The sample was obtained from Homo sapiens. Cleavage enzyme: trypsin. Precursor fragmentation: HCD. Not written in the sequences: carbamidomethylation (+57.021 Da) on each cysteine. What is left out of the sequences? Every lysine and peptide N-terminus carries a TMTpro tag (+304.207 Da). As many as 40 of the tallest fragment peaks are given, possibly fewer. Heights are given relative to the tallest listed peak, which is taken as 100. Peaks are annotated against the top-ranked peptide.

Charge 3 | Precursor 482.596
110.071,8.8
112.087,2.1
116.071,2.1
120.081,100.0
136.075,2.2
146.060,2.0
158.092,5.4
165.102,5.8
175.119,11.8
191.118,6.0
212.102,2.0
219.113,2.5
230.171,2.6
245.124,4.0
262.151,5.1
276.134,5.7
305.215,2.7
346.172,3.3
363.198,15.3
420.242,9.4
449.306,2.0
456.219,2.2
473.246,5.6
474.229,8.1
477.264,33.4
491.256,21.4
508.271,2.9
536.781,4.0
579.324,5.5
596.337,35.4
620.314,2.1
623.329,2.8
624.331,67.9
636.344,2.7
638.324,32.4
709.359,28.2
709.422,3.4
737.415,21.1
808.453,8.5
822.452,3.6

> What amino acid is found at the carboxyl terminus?
R = arginine.

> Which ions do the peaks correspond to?
- 175.119: y1 +R
- 262.151: y2 +S
- 363.198: y3 +T
- 491.256: y4 +Q
- 638.324: y5 +F
- 709.359: y6 +A
- 822.452: y7 +L
- 420.242: b1 +D
- 477.264: b2 +G
- 624.331: b3 +F
- 737.415: b4 +L
- 808.453: b5 +A
- 158.092: y1-NH3
- 245.124: y2-NH3
- 346.172: y3-NH3
- 473.246: y4-H2O
- 474.229: y4-NH3
- 620.314: y5-H2O
- 596.337: a3
- 709.422: a4
- 191.118: internal AF-CO
- 219.113: internal AF
- 276.134: internal FQ
- 112.087: imm. R-NH3
- 120.081: imm. F
- 305.215: cleaved tag

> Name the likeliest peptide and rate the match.
  DGFLAFQTSR (99%)

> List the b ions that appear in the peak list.
b1, b2, b3, b4 and b5.

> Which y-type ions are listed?
y1, y2, y3, y4, y5, y6 and y7.

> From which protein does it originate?
Trafficking protein particle complex subunit 1 (TRAPPC1, Q9Y5R8), residues 59 to 68.